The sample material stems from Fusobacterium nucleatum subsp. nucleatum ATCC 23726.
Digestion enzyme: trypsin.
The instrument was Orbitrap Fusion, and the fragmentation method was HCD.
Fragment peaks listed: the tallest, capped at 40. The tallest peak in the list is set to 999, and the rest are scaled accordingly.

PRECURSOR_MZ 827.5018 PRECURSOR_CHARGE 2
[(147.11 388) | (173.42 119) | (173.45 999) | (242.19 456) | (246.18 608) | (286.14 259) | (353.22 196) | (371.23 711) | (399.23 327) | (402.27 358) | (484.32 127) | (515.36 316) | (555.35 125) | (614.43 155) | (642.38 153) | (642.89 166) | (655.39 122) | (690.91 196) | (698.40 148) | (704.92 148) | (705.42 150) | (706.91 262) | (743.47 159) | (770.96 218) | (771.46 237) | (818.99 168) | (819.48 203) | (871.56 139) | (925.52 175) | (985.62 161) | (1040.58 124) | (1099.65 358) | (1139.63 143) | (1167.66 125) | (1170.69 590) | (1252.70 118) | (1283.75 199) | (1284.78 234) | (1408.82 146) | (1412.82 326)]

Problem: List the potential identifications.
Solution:
1. LKEIANNKEVLGVVK, high, 99%

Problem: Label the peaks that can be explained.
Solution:
- y(1)+, 147.11
- b(2)+, 242.19
- y(2)+, 246.18
- b(3)-H2O+, 353.22
- b(3)+, 371.23
- internal EVLG, 399.23
- y(4)+, 402.27
- b(4)+, 484.32
- y(5)+, 515.36
- b(5)+, 555.35
- y(6)+, 614.43
- y(12)++, 642.38
- b(12)++, 655.39
- y(13)-NH3++, 698.40
- b(13)++, 704.92
- b(13)++ isotope, 705.42
- y(13)++, 706.91
- y(7)+, 743.47
- y(14)++, 770.96
- y(14)++ isotope, 771.46
- p-NH3++, 818.99
- y(8)+, 871.56
- y(9)+, 985.62
- b(9)+, 1040.58
- y(10)+, 1099.65
- b(10)+, 1139.63
- y(11)+, 1170.69
- y(12)+, 1283.75
- b(13)+, 1408.82
- y(13)+, 1412.82